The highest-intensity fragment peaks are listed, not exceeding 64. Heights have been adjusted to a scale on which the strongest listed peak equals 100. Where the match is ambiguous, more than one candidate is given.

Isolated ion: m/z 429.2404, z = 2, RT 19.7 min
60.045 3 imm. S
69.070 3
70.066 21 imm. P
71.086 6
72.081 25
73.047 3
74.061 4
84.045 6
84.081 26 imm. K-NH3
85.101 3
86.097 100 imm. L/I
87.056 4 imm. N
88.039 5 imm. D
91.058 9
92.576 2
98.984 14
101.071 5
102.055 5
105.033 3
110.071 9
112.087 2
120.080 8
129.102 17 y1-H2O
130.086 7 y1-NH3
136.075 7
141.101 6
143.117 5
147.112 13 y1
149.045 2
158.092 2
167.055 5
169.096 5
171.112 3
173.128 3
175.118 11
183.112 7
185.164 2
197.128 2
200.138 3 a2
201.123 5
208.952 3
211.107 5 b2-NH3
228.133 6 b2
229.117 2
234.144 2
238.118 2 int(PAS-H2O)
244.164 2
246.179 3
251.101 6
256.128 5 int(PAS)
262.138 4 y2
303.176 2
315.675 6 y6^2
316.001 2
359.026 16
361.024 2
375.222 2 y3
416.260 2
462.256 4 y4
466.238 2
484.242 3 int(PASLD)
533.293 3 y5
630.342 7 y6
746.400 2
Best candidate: INPASLDK
Estimated confidence: 0.99
Not ruled out: n/a
Elemental formula: C37H64N10O13
Calculated mass: 856.4654 Da
Intensity explained: 53%
Bond coverage: 6 of 7
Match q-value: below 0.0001
Protein match: Scavenger receptor cysteine-rich type 1 protein M130 (CD163, Q86VB7)
Observed mass: 856.466 Da
Residues whose order the peaks leave open: I1-N2

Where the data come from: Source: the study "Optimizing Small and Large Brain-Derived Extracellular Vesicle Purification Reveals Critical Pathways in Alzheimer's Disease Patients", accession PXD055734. The sample was prepared from Homo sapiens. Sample details: material: brain-derived extracellular vesicles (prefrontal cortex, post-mortem); clinical group: Alzheimer's disease; extract: enriched-large extracellular vesicles; brain dissociation enzyme: collagenase. Digested with trypsin. Tandem mass spectra were obtained on Q Exactive by means of HCD fragmentation.